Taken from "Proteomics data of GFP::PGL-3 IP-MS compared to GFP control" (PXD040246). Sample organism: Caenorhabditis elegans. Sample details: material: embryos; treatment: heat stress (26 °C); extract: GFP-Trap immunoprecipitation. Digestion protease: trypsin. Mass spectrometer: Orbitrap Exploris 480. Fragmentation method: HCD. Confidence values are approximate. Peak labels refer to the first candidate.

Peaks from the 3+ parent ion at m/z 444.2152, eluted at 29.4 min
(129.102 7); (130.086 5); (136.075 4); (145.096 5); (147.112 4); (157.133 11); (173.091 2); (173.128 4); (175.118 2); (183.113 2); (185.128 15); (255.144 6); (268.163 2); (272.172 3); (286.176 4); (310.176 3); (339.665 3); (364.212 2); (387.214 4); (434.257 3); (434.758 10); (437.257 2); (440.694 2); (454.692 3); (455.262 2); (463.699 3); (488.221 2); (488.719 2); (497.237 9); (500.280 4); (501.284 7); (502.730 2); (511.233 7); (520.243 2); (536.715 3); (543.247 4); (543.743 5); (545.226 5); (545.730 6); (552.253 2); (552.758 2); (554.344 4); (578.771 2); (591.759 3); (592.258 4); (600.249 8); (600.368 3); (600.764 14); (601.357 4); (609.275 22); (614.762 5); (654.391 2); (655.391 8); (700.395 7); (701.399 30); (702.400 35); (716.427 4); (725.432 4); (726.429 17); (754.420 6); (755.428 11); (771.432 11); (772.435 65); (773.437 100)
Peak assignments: y1 = 147.112, y2 = 310.176, y8 2+ = 488.221, y9 2+ = 552.253, y10 2+ = 609.275, b4 = 455.262, y1-H2O = 129.102, y1-NH3 = 130.086, y9-H2O 2+ = 543.247, y9-NH3 2+ = 543.743, y10-NH3 2+ = 600.764, b4-H2O = 437.257, imm Y = 136.075, y8 2+ M+1 = 488.719, y9 2+ M+1 = 552.758
Top hit: LNQVNVVSEYK and a calcium ion in place of two protons (+37.947 Da), position not fixed by the fragments
P(correct): 0.40